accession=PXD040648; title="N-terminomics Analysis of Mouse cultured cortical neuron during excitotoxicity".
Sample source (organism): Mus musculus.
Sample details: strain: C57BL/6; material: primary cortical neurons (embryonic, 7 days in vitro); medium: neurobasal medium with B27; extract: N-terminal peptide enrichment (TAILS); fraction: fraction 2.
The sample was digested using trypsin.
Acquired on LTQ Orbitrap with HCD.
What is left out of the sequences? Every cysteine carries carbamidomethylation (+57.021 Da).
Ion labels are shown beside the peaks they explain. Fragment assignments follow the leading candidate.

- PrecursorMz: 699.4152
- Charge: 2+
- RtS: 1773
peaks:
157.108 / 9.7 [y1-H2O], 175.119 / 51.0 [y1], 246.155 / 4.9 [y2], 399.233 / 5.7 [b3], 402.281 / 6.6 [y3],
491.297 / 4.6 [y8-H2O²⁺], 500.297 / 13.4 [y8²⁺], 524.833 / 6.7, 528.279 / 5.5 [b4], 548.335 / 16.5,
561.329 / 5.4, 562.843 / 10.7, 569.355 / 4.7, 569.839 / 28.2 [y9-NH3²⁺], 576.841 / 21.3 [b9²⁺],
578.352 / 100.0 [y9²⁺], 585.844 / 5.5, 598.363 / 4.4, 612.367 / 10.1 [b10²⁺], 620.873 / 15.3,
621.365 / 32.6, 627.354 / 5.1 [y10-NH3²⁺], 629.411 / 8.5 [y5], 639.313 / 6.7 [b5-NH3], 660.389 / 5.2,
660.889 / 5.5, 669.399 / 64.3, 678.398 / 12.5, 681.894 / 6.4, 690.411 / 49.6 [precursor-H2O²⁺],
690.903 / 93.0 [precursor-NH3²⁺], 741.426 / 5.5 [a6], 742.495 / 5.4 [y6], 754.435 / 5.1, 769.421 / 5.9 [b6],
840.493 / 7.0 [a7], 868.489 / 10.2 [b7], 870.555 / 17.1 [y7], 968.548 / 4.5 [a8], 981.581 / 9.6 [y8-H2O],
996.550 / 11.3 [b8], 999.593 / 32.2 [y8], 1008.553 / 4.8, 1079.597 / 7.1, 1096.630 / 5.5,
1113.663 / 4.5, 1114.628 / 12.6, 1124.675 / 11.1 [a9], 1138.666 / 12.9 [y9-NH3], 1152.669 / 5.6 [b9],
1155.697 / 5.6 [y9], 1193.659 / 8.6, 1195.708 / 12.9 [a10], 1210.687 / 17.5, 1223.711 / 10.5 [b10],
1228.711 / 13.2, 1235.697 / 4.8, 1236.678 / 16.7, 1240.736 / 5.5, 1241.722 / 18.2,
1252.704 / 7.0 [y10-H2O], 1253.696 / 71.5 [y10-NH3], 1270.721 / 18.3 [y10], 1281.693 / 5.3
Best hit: [Dimethyl]-VDREQLVQK[Dimethyl]AR (prob. 90%)
Mods: dimethylation on the N-terminus and dimethylation on K9 | Cleavages seen: 10 of 10 | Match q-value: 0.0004 | Source protein: 14-3-3 protein gamma (Ywhag, P61982) | Location: 2-12